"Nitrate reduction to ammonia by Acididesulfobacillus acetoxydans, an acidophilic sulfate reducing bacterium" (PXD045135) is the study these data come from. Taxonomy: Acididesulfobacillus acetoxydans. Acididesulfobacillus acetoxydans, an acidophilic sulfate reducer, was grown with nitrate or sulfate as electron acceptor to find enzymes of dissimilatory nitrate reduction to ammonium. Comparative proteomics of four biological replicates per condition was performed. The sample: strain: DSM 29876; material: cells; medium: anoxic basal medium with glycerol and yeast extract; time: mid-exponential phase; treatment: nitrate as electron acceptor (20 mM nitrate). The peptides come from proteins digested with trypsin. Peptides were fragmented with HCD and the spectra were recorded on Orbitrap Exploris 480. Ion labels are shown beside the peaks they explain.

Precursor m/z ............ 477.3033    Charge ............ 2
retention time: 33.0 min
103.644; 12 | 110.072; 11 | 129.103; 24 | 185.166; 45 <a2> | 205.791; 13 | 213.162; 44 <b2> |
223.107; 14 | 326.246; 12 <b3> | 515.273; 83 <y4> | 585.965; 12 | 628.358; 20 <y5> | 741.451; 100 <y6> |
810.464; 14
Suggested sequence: LVLIPGWR
How sure: 90%
Alternative assignments: none
Modifications: none | Elemental formula: C47H76N12O9 | Calculated monoisotopic mass: 952.5858 Da | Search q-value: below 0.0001